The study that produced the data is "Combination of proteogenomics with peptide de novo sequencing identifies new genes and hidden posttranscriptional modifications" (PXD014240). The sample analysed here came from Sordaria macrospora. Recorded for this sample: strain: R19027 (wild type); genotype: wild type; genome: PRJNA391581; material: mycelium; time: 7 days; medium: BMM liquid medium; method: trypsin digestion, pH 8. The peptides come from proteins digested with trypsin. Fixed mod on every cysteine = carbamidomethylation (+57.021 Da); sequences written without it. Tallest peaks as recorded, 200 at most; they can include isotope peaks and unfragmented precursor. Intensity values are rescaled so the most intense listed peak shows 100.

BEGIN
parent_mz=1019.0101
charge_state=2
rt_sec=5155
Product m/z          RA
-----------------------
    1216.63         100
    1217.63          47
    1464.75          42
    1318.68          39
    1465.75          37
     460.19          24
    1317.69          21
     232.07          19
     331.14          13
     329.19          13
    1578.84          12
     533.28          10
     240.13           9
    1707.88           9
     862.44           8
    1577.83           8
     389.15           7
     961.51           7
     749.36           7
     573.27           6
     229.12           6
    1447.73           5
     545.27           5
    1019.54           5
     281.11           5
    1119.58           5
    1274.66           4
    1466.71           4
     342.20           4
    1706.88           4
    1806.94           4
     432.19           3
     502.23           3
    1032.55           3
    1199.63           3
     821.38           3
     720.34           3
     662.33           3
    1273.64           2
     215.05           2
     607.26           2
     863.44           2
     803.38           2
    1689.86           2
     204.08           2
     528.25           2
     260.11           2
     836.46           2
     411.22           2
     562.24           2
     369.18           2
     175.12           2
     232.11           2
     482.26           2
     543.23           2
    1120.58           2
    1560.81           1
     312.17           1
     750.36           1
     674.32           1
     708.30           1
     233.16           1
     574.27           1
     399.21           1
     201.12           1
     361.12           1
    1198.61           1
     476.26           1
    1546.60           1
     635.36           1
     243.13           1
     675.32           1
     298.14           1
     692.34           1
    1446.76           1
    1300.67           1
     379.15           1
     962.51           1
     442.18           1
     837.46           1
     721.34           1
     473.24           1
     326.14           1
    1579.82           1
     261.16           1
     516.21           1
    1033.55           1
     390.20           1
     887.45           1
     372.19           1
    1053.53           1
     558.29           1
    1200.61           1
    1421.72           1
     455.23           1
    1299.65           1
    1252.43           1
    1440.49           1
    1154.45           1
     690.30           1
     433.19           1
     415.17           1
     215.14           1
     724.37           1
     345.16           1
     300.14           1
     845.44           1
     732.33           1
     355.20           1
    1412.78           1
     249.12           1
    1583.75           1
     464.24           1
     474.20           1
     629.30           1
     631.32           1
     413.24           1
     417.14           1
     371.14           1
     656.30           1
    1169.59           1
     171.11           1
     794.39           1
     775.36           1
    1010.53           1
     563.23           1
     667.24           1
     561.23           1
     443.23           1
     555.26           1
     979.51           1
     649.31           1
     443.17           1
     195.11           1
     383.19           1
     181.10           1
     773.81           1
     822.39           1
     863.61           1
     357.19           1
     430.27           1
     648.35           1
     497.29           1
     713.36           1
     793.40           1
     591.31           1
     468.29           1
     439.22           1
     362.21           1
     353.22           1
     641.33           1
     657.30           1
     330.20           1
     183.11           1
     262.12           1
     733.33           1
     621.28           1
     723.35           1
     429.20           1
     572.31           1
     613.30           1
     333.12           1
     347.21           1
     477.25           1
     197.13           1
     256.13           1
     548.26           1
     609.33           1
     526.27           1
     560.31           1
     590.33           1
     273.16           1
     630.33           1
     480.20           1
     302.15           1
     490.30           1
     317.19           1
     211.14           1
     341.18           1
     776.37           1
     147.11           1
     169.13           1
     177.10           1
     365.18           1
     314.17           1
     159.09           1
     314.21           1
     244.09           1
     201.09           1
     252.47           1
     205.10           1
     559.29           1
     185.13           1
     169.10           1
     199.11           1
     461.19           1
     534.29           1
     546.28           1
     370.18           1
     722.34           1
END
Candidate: ACVEIFTPSAVLSEGFPGR - 0.99
Modifications: only the fixed ones; Molecular formula: C91H141N23O28S; Calculated mass: 2036.0037 Da; Error: +0.9 ppm; Explained intensity: 75%; Bonds covered: 16 of 18; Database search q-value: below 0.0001; Protein match: Importin N-terminal domain-containing protein (SMACR_03497, A0A8S8ZF36); Protein positions: 186-204; Taxon: Sordaria macrospora
Explained peaks: 1216.63 -> y12; 1217.63 -> y12 isotope; 1464.75 -> y14; 1465.75 -> y14 isotope; 460.19 -> b4; 1317.69 -> y13; 232.07 -> b2; 331.14 -> b3; 329.19 -> y3; 1578.84 -> y15 isotope; 533.28 -> y5; 862.44 -> y8; 1577.83 -> y15; 389.15 -> int(CVE); 961.51 -> y9; 749.36 -> y7; 573.27 -> b5; 229.12 -> int(VE); 1447.73 -> y14-NH3; 545.27 -> a5; 1119.58 -> y11; 342.20 -> int(VEI); 1706.88 -> y16; 432.19 -> a4; 502.23 -> int(CVEI); 1032.55 -> y10; 821.38 -> b7; 720.34 -> b6; 662.33 -> y6; 863.44 -> y8 isotope; 803.38 -> b7-H2O; 1689.86 -> y16-NH3; 204.08 -> a2; 260.11 -> int(CV); 175.12 -> y1; 232.11 -> int(CV-CO); 1120.58 -> y11 isotope; 1560.81 -> y15-NH3; 312.17 -> y3-NH3; 750.36 -> y7 isotope; 233.16 -> int(IF-CO); 574.27 -> b5 isotope; 201.12 -> int(LS); 1198.61 -> y12-H2O; 476.26 -> y4; 243.13 -> int(EI); 692.34 -> a6; 962.51 -> y9 isotope; 442.18 -> b4-H2O; 721.34 -> b6 isotope; 261.16 -> int(IF); 1033.55 -> y10 isotope; 390.20 -> int(EIF); 372.19 -> int(EIF-H2O); 433.19 -> a4 isotope; 215.14 -> int(EI-CO); 732.33 -> y7-NH3; 355.20 -> int(PSAV); 249.12 -> int(FT); 171.11 -> int(AV); 555.26 -> b5-H2O; 181.10 -> int(TP-H2O); 822.39 -> b7 isotope; 793.40 -> a7; 362.21 -> int(IFT); 330.20 -> y3 isotope; 183.11 -> int(LS-H2O); 733.33 -> y7-NH3 isotope; 256.13 -> int(PSA); 302.15 -> int(GFP); 177.10 -> int(GF-CO); 205.10 -> int(GF); 199.11 -> int(TP); 461.19 -> b4 isotope; 534.29 -> y5 isotope; 546.28 -> a5 isotope